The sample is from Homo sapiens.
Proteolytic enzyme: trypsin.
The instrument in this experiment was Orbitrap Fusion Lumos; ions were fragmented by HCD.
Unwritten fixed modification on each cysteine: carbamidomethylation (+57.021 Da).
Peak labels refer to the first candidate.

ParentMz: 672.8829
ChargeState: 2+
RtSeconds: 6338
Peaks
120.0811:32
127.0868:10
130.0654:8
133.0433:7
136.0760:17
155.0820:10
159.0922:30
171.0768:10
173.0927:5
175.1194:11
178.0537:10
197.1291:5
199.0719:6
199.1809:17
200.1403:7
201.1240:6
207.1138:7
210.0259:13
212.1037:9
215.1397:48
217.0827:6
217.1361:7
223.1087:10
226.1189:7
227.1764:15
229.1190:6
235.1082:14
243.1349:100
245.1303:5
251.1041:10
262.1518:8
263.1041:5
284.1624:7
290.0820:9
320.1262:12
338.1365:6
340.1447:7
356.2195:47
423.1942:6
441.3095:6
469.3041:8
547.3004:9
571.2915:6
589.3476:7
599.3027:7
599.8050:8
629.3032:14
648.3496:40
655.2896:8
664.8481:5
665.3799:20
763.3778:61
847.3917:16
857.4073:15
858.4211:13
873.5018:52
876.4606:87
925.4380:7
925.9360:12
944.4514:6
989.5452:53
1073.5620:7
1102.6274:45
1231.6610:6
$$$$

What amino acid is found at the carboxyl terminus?
Arginine, symbol R.

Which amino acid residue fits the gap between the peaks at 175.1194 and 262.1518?
The interval measures 87.0324 and matches serine (S), residue mass 87.0320.

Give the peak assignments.
175.1194 = y1 +R | 262.1518 = y2 +S | 547.3004 = y4 +WV | 648.3496 = y5 +T | 763.3778 = y6 +D | 876.4606 = y7 +L | 989.5452 = y8 +L | 1102.6274 = y9 +L | 243.1349 = b2 +LE | 356.2195 = b3 +L | 469.3041 = b4 +L | 215.1397 = a2 | 441.3095 = a4 | 199.0719 = DT-H2O internal | 199.1809 = LL-CO internal | 201.1240 = LD-CO internal | 217.0827 = DT internal | 227.1764 = LL internal | 229.1190 = LD internal | 159.0922 = imm. W

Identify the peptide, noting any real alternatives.
LELLLDTWVSR
How sure: 99%

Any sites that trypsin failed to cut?
Zero missed sites.

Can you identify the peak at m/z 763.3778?
The signal at m/z 763.3778 corresponds to y6, namely the last 6 residues (DTWVSR), charge 1+.

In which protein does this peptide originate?
Beta-1,3-N-acetylglucosaminyltransferase manic fringe (MFNG, O00587), residues 71 to 81.

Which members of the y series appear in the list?
y1, y2, y4, y5, y6, y7, y8 and y9.